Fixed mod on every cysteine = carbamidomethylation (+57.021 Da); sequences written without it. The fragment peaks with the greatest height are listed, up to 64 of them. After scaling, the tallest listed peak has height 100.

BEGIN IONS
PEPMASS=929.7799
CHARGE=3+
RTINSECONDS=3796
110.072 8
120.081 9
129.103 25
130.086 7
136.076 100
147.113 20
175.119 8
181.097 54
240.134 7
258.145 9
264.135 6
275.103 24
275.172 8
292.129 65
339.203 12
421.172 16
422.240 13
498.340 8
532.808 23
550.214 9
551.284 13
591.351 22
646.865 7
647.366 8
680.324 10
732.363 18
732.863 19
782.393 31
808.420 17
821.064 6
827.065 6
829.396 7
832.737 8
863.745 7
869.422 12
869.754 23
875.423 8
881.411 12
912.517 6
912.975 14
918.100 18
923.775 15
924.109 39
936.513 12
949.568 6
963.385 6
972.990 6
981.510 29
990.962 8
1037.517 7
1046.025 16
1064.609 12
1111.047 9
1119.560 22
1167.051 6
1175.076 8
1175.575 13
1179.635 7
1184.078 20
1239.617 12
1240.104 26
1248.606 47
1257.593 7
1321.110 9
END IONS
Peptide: YQEEFEHFQQELDKKKEEFQK, probability 99%
Mods: none
Molecular formula: C126H183N31O41
Error: -0.3 ppm
Cleavages seen: 17 of 20
Protein match: Protein ERGIC-53 (LMAN1, P49257)
Location: 289-309
Species: Homo sapiens
Measured neutral mass: 2786.318 Da
Fragment assignments: y1+ +K = 147.113, y2+ +Q = 275.172, y3+ +F = 422.240, y4+ +E = 551.284, y5+ +E = 680.324, y6+ +K = 808.420, y7+ +K = 936.513, y8+ +K = 1064.609, y8++ = 532.808, y9+ +D = 1179.635, y10++ +L = 646.865, y14++ = 912.975, y15++ +H = 981.510, y16++ +E = 1046.025, y17++ +F = 1119.560, y18++ +E = 1184.078, y19++ +E = 1248.606, y19+++ = 832.737, y20+++ +Q = 875.423, b2+ +YQ = 292.129, b3+ +E = 421.172, b4+ +E = 550.214, b7+ +FEH = 963.385, b20++ = 1321.110, y1-H2O+ = 129.103, y1-NH3+ = 130.086, y2-NH3+ = 258.145, y15-NH3++ = 972.990, y16-NH3++ = 1037.517, y17-NH3++ = 1111.047, y18-H2O++ = 1175.076, y18-NH3++ = 1175.575, y19-NH3++ = 1240.104, b2-NH3+ = 275.103, a2+ = 264.135, p-H2O+++ = 923.775, p-NH3+++ = 924.109, imm H = 110.072, imm F = 120.081, imm Y = 136.076, y10++ isotope = 647.366

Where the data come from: The sample derives from Homo sapiens. Protease for the digest: trypsin. Fragmentation = HCD.